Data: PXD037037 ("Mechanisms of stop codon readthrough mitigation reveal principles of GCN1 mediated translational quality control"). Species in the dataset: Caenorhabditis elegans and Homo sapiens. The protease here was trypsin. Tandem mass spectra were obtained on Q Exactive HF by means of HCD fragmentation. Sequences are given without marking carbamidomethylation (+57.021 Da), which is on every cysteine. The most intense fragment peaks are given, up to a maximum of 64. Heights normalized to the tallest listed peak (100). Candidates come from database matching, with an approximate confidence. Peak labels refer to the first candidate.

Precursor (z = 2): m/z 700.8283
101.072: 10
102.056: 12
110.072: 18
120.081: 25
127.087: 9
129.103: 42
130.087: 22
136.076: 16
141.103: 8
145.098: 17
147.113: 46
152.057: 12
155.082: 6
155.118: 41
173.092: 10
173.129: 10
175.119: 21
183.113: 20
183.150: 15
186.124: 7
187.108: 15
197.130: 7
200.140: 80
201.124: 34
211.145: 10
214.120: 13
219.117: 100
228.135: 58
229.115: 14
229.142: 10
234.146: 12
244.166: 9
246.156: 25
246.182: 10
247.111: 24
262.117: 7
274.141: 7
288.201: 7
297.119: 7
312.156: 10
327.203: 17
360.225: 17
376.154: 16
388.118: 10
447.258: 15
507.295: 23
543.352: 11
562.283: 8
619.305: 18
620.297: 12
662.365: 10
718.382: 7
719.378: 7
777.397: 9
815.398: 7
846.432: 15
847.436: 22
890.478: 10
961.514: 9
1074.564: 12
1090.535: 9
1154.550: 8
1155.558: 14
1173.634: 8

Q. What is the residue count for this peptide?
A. Residues: 11.

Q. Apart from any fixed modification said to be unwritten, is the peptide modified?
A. Yes, modified as follows: oxidation on M1 and oxidation on M5.

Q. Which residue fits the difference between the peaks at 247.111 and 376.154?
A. The gap equals 129.043 and corresponds to glutamate (E), which has a residue mass of 129.043.

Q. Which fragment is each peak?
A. [(147.113, "y1 +K"), (246.182, "y2 +V"), (360.225, "y3 +N"), (507.295, "y4 +F"), (1154.550, "y9"), (247.111, "b2 +M[Oxidation]V"), (376.154, "b3 +E"), (129.103, "y1-H2O"), (130.087, "y1-NH3"), (183.113, "b2-CH4SO"), (312.156, "b3-CH4SO"), (219.117, "a2"), (102.056, "imm. E"), (120.081, "imm. F")]

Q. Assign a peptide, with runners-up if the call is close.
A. M[Oxidation]VEEM[Oxidation]EIFNVK
Confidence in the match: firm
Competing matches: none